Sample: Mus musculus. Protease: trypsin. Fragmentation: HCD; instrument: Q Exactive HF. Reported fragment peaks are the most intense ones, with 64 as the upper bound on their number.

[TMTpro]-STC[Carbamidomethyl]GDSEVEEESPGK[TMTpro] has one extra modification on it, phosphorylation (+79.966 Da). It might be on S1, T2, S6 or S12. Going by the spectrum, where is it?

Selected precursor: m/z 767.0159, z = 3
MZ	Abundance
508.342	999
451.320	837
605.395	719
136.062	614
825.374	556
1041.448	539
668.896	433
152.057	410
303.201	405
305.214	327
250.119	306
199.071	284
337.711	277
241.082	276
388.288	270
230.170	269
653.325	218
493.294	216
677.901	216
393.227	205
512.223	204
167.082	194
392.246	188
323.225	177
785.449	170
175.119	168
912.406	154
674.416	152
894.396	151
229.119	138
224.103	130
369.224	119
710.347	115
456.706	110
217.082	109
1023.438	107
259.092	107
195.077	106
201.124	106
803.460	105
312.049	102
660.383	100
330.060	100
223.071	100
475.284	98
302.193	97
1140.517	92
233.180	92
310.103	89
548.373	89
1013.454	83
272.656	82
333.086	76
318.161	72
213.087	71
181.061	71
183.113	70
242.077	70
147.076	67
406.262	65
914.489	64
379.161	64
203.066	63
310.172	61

When tested against b6 at 912.406, b7 at 1041.448 and b8 at 1140.517, the placement at S12 holds and the placement at S6 does not. The assignment to S12 agrees with b3 at 653.325, b5 at 825.374 and b7 at 1041.448, while the assignment to T2 does not. Supporting ion data: b3 at 653.325, b5 at 825.374 and b7 at 1041.448. Fit: S12, not S1. Assigned site S12: [TMTpro]-STC[Carbamidomethyl]GDSEVEEES[Phospho]PGK[TMTpro].

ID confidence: very strong
Labelled peaks: 451.320 y1; 508.342 y2; 605.395 y3; 303.201 y3²⁺; 392.246 b1; 493.294 b2; 653.325 b3; 710.347 b4; 825.374 b5; 912.406 b6; 1041.448 b7; 1140.517 b8; 674.416 y4-H3PO4; 337.711 y4-H3PO4²⁺; 803.460 y5-H3PO4; 1013.454 y6-NH3; 475.284 b2-H2O; 894.396 b6-H2O; 1023.438 b7-H2O; 199.071 internal SE-H2O; 201.124 internal EV-CO; 203.066 internal DS; 217.082 internal SE; 229.119 internal EV; 241.082 internal EE-H2O; 259.092 internal EE; 333.086 internal C[Carbamidomethyl]GD; 305.214 cleaved tag